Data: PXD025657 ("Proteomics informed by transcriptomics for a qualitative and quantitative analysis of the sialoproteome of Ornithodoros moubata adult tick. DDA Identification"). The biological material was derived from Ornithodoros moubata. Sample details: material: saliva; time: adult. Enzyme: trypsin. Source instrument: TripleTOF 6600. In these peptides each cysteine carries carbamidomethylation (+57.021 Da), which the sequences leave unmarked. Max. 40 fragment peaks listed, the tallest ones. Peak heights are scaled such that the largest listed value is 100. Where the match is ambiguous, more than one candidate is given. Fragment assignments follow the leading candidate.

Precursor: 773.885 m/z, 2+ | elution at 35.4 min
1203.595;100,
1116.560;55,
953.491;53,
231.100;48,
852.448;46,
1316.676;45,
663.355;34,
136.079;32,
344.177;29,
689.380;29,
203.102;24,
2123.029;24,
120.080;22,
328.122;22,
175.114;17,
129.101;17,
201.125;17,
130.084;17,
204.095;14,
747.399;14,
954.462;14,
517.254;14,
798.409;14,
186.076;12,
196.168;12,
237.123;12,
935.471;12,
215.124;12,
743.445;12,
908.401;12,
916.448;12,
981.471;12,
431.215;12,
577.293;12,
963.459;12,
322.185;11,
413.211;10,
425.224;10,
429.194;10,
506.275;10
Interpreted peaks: 689.380 [y6]; 852.448 [y7 +Y]; 953.491 [y8 +T]; 1116.560 [y9 +Y]; 1203.595 [y10 +S]; 1316.676 [y11 +L]; 231.100 [b2 +TE]; 344.177 [b3 +L]; 431.215 [b4 +S]; 130.084 [y1-NH3]; 935.471 [y8-H2O]; 413.211 [b4-H2O]; 203.102 [a2]; 201.125 [int. LS]
Matches:
1. TELSYTYSNDLLK, 0.99
Mods: none
Calculated mass: 1545.7563 Da
Share of listed intensity explained: 56%
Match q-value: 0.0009
From protein: Heme lipoprotein (A0A1Z5LBS2)